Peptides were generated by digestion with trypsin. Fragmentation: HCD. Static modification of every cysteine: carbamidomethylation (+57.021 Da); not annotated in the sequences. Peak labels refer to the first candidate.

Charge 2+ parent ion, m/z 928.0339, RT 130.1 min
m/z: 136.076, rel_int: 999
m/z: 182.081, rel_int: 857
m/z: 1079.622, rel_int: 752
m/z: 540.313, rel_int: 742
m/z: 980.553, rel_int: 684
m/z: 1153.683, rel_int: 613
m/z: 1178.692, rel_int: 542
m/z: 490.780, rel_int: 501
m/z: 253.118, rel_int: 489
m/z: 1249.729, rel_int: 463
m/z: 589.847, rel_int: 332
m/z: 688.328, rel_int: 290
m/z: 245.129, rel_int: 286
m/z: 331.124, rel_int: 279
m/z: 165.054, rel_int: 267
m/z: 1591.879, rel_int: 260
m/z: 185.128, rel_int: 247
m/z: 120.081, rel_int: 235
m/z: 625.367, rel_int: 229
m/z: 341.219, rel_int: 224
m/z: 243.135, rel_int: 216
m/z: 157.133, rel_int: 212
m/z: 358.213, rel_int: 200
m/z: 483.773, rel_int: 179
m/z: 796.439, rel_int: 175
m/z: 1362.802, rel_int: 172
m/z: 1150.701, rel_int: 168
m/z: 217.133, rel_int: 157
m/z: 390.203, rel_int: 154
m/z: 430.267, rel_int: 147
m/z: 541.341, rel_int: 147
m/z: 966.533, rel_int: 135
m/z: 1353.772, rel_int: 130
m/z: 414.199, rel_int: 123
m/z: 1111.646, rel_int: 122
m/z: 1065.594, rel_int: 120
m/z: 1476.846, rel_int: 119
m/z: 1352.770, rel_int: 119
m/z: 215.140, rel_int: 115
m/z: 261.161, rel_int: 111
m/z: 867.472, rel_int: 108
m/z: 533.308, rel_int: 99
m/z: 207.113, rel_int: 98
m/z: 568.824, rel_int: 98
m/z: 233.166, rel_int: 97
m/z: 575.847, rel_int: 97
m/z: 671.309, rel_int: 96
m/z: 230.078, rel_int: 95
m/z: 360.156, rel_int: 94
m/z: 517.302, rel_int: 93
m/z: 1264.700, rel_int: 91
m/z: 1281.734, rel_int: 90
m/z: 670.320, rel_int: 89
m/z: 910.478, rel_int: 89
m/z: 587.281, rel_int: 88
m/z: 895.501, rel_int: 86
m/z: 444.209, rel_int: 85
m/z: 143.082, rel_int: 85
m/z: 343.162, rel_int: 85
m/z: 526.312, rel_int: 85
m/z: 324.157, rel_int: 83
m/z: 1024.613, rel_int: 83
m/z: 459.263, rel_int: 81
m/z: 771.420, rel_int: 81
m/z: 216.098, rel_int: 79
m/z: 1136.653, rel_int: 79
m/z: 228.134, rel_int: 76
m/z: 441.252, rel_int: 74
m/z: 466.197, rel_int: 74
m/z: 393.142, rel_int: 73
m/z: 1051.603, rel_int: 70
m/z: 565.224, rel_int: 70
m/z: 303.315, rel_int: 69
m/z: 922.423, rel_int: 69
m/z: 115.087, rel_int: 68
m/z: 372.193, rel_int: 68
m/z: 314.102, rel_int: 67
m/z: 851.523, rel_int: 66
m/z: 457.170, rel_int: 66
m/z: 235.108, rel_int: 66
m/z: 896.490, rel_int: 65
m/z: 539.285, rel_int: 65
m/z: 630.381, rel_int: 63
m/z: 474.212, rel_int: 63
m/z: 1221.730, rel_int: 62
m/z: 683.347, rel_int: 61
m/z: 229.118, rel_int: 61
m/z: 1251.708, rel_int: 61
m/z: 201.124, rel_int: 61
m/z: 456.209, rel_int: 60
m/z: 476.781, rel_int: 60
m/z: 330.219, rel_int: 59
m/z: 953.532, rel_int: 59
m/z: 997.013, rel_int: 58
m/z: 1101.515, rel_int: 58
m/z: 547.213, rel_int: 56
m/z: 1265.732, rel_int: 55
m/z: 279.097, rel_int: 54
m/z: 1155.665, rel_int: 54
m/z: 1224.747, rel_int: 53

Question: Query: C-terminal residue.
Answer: The residue is lysine (K).

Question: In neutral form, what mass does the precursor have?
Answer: Neutral mass: 1854.053 Da; formula: (m/z − 1.00728) × 2.

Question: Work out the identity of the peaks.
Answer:
* 120.08 = Imm-F
* 215.14 = a2
* 243.14 = b2
* 372.19 = b3-H2O
* 390.20 = b3
* 430.27 = y4
* 517.30 = y5
* 630.38 = y6
* 966.53 = b9-NH3
* 1079.62 = b10-NH3
* 1136.65 = y11-NH3
* 1153.68 = y11
* 1264.70 = y12-NH3
* 1281.73 = y12
* 1352.77 = y13
* 1353.77 = y13 iso1
* 1591.88 = b15-H2O

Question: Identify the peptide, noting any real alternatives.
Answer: ELFLAQPALLELSPSVK (very strong, 99%)

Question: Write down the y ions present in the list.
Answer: y4, y5, y6, y11, y12 and y13.

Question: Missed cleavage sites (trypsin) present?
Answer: Zero.

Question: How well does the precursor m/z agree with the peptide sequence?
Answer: The calculated m/z equals 928.0324; accordingly, the error equals +1.6 ppm.

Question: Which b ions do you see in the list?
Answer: b2 and b3.